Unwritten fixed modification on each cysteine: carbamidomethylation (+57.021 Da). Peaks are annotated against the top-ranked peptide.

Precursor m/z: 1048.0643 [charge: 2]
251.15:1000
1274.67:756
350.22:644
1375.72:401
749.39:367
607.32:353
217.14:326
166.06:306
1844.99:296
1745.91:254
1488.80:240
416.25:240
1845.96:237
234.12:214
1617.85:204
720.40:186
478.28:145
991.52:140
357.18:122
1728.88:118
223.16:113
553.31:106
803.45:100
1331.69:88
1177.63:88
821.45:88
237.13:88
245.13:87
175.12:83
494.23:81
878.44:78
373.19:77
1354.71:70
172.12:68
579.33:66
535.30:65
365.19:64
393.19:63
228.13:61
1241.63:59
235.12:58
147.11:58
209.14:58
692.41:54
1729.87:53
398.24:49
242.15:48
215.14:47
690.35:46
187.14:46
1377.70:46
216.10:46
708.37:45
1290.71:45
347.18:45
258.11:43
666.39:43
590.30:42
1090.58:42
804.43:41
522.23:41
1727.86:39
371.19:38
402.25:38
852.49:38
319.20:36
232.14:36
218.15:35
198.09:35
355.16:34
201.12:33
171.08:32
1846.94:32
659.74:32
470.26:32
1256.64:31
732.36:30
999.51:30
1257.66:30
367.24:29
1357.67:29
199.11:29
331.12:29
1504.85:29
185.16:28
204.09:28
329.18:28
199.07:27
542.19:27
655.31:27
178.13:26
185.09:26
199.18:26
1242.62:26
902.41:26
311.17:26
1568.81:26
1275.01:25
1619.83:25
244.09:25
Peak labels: y1 175.12; internal PS 185.09; internal IT-CO 187.14; internal TP 199.11; internal HV-CO 209.14; internal IT 215.14; a2 223.16; internal VQ 228.13; y2 232.14; internal HV 237.13; b2 251.15; internal QE 258.11; b3 350.22; internal VQE 357.18; internal HVQ 365.19; internal QEI 371.19; y4 402.25; internal VQEI 470.26; b4 478.28; internal HVQE 494.23; a5 579.33; b5 607.32; a6 692.41; b6 720.40; y7 749.39; b7 821.45; y8 878.44; y9 991.52; y11 1177.63; y12 1274.67; y13 1375.72; y14 1488.80; y15 1617.85; y16-NH3 1728.88; y16 1745.91; y17 1844.99; b17-H2O 1845.96
Suggested sequence: IHVQEITPSVIEPSYGIGR
Estimated probability: 99%
Runners-up: none
Chemical formula: C94H151N25O29; Theoretical neutral mass: 2094.1110 Da; Share of listed intensity explained: 65%; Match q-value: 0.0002; Species: Caenorhabditis elegans

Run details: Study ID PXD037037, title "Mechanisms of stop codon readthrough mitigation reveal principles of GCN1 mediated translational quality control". The study's record names Caenorhabditis elegans and Homo sapiens. Digested with trypsin. Fragment spectra were generated by HCD and measured on Q Exactive HF.